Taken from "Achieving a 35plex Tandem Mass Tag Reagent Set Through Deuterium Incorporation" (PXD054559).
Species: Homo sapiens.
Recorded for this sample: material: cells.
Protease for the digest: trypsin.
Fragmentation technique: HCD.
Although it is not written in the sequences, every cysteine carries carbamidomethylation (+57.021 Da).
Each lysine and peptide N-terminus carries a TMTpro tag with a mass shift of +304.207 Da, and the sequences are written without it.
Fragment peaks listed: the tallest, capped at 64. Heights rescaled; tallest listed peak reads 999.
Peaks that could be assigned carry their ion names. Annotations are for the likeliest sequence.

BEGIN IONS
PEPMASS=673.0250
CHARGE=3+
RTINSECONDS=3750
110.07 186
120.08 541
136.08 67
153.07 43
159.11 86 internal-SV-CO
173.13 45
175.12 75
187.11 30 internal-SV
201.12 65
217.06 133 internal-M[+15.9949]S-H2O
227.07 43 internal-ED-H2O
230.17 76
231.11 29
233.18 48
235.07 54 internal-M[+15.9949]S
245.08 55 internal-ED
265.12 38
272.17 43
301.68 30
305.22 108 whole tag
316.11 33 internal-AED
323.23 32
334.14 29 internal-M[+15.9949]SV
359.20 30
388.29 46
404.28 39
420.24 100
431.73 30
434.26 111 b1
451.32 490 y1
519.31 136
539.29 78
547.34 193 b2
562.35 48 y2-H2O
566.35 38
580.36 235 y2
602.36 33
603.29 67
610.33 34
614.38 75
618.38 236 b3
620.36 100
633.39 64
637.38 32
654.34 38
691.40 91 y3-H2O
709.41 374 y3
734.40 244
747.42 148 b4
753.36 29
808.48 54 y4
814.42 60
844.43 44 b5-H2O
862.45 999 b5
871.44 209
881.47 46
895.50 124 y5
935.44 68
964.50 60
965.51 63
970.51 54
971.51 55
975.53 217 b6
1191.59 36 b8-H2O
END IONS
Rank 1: ELAEDIM[+15.9949]SVEEK
Assignment confidence: 99%
Alternatives: none in contention
Mods: oxidation on M7 | Molecular formula: C74[13C]14H147N15[15N]4O31S | Precursor error: -2.5 ppm | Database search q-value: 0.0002 | Source protein: Tetratricopeptide repeat protein 19, mitochondrial (TTC19, Q6DKK2) | Location: 218-229 | Stretches of unproven order: none